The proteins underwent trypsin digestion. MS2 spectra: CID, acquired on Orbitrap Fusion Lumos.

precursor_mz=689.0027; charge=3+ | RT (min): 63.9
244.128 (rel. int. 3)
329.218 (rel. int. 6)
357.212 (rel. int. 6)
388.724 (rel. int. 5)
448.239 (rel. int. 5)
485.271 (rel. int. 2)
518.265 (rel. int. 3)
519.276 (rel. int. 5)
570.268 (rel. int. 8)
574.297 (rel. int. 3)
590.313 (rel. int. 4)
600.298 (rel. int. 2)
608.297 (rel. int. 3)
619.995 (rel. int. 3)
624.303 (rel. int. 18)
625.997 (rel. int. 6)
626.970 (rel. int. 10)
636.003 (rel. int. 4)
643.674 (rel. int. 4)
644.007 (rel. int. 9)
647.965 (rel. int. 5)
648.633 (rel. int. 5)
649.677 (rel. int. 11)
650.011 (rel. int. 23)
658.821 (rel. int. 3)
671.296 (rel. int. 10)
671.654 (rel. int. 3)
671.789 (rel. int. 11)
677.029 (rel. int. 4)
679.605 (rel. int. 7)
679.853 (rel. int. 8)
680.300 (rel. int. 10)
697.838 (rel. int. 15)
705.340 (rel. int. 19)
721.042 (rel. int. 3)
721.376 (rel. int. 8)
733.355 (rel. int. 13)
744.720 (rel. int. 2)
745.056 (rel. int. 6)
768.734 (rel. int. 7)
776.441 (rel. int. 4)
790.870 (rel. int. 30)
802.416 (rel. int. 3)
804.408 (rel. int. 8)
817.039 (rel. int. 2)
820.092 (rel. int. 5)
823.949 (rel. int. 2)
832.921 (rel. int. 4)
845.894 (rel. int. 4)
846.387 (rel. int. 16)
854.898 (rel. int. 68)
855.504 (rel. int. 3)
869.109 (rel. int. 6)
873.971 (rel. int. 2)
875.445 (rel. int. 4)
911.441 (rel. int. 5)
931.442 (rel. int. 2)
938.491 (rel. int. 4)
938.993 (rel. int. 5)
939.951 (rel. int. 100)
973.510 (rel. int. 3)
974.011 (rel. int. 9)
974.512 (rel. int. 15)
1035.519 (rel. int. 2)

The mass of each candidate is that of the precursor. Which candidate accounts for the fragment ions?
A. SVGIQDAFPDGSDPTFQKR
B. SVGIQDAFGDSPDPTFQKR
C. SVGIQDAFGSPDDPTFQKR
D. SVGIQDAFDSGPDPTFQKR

It's A: SVGIQDAFPDGSDPTFQKR.

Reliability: 99%
Annotated peaks: 776.441 y6, 388.724 y6(2+), 1035.519 y9, 518.265 y9(2+), 624.303 y11(2+), 697.838 y12(2+), 733.355 y13(2+), 790.870 y14(2+), 854.898 y15(2+), 911.441 y16(2+), 939.951 y17(2+), 626.970 y17(3+), 244.128 b3, 357.212 b4, 485.271 b5, 600.298 b6, 845.894 y15-H2O(2+), 846.387 y15-NH3(2+), 931.442 y17-NH3(2+), 329.218 a4